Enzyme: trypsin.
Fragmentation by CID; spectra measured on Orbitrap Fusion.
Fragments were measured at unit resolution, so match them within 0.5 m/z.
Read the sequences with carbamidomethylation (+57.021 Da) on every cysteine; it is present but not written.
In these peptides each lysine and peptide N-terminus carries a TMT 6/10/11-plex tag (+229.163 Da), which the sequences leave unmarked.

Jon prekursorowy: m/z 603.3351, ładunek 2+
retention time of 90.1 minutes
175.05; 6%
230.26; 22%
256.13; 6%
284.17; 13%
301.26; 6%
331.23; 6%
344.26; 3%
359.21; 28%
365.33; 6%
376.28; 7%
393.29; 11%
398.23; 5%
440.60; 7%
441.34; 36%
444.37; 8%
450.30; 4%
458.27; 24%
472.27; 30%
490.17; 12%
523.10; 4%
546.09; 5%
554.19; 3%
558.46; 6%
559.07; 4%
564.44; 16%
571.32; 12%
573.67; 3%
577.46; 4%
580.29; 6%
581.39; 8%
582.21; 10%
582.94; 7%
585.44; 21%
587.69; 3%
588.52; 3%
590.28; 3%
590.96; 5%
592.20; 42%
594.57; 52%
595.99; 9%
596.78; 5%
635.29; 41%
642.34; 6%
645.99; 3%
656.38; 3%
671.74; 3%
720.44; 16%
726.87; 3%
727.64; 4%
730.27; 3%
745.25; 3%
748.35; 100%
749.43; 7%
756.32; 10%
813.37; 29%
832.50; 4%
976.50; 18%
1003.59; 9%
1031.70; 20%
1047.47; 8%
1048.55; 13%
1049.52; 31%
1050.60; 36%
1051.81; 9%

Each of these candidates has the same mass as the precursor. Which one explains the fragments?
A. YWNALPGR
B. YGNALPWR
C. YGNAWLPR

Choose B, YGNALPWR. b and y ions matched to peaks: 4 for A, 12 for B and 10 for C.

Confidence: 0.99
Assignments: 175.05 y1, 344.26 y2-NH3, 365.33 a1, 393.29 b1, 450.30 b2, 458.27 y3, 564.44 b3, 571.32 y4, 594.57 precursor-H2O++, 635.29 b4, 642.34 y5, 720.44 a5, 730.27 b5-H2O, 748.35 b5, 749.43 b5 isotope, 756.32 y6, 813.37 y7, 1003.59 a7, 1031.70 b7